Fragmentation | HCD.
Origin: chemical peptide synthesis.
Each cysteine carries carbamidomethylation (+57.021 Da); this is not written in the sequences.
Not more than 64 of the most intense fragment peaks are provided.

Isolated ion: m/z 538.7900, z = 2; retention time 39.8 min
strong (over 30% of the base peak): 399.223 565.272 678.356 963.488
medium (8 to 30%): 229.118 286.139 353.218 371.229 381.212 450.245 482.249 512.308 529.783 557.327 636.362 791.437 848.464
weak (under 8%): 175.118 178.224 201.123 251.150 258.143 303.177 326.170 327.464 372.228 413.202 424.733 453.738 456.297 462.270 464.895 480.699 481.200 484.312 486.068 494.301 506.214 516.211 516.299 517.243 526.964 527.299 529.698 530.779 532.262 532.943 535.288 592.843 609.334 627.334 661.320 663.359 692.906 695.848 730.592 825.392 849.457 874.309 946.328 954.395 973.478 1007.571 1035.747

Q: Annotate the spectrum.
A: y1 = 175.12, a2 = 201.12, b2 = 229.12, a3 = 258.14, b3 = 286.14, y2 = 303.18, a4 = 371.23, b4-18 = 381.21, b4 = 399.22, y7^2+ = 424.73, y3 = 450.25, y8^2+ = 482.25, a5 = 484.31, b5-18 = 494.30, b5 = 512.31, precursor-18^2+ = 529.78, y4 = 565.27, b6 = 627.33, y5 = 678.36, y6 = 791.44, y7 = 848.46, y8 = 963.49

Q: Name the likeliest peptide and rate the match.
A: {"IDGIIDFQR": "almost certain"}

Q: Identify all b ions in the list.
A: b2, b3, b4, b5 and b6.